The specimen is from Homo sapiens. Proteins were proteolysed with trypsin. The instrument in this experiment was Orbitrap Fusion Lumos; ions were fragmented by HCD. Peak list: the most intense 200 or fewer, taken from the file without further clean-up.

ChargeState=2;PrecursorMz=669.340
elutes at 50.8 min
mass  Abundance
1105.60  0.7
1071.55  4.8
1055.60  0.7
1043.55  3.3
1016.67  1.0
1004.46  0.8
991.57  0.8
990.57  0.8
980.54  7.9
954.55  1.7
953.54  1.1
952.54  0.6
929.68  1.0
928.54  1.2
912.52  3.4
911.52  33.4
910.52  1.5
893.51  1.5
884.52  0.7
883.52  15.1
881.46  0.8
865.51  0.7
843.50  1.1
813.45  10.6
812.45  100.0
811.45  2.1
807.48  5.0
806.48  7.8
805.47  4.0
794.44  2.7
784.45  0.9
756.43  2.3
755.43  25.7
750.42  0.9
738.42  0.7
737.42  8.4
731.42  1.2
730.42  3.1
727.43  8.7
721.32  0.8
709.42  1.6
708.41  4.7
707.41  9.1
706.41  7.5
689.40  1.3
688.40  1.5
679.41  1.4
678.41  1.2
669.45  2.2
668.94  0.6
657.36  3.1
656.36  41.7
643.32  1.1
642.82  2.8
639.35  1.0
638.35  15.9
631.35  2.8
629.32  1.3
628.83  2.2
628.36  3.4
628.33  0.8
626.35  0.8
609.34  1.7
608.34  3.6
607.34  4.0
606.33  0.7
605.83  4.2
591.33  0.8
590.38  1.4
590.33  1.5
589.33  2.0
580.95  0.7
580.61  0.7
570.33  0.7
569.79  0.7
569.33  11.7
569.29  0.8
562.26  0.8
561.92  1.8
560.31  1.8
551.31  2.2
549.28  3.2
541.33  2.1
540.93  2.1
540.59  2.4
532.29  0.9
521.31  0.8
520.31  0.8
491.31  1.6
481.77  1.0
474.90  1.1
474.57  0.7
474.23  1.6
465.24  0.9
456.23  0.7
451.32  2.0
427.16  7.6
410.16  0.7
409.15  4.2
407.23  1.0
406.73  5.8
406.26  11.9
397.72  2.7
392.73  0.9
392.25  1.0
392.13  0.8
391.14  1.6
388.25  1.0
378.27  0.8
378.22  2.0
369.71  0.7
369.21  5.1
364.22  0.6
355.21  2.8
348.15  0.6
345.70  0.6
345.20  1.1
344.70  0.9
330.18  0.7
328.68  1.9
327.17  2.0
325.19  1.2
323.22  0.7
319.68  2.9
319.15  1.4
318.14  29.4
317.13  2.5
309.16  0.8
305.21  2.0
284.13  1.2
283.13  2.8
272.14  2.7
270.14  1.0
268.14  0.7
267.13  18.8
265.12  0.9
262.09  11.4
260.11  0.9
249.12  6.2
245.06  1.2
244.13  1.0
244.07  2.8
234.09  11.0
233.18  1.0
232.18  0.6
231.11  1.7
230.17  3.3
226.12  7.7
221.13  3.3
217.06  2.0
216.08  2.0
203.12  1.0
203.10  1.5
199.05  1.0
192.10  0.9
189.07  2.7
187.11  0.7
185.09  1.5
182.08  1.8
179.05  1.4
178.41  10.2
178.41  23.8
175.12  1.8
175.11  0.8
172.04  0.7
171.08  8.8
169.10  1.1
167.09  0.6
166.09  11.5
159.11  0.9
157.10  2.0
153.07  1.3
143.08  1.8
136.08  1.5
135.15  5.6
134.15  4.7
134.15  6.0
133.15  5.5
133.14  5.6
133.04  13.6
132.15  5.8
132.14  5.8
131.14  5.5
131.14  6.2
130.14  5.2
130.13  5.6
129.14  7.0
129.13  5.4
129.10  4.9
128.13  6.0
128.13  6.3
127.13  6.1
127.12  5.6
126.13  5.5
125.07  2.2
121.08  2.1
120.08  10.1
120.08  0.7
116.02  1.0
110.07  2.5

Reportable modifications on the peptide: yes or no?
Yes, the peptide is modified: a TMTpro tag on the N-terminus and carbamidomethylation on C7.

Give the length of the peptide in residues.
Number of residues: 9.

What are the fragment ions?
166.09 y1, 267.13 y2, 427.16 y3, 406.26 b1, 569.33 b2, 656.36 b3, 755.43 b4, 812.45 b5, 911.52 b6, 1071.55 b7, 249.12 y2-H2O, 409.15 y3-H2O, 551.31 b2-H2O, 638.35 b3-H2O, 737.42 b4-H2O, 794.44 b5-H2O, 893.51 b6-H2O, 378.27 a1, 541.33 a2, 628.36 a3, 727.43 a4, 784.45 a5, 883.52 a6, 1043.55 a7, 129.10 int. VG-CO, 157.10 int. VG, 159.11 int. SV-CO, 169.10 int. SV-H2O, 187.11 int. SV, 226.12 int. SVG-H2O, 234.09 int. C(+57.02)T-CO, 244.07 int. C(+57.02)T-H2O, 244.13 int. SVG, 260.11 int. VC(+57.02), 262.09 int. C(+57.02)T, 317.13 int. GVC(+57.02), 120.08 imm F, 133.04 imm C(cam), 136.08 imm Y, 305.21 cleaved tag, 126.13 tag reporter, 127.12 tag reporter, 127.13 tag reporter, 128.13 tag reporter, 128.13 tag reporter, 129.13 tag reporter, 129.14 tag reporter, 130.13 tag reporter, 130.14 tag reporter, 131.14 tag reporter, 131.14 tag reporter, 132.14 tag reporter, 132.15 tag reporter, 133.14 tag reporter, 133.15 tag reporter, 134.15 tag reporter, 134.15 tag reporter, 135.15 tag reporter, 121.08 imm F iso1, 167.09 y1 iso1, 268.14 y2 iso1, 410.16 y3-H2O iso1, 570.33 b2 iso1, 639.35 b3-H2O iso1, 657.36 b3 iso1, 738.42 b4-H2O iso1, 756.43 b4 iso1, 813.45 b5 iso1, 884.52 a6 iso1, 912.52 b6 iso1

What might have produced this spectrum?
1. (+304.21)-TYSVGVC(+57.02)TF (0.99)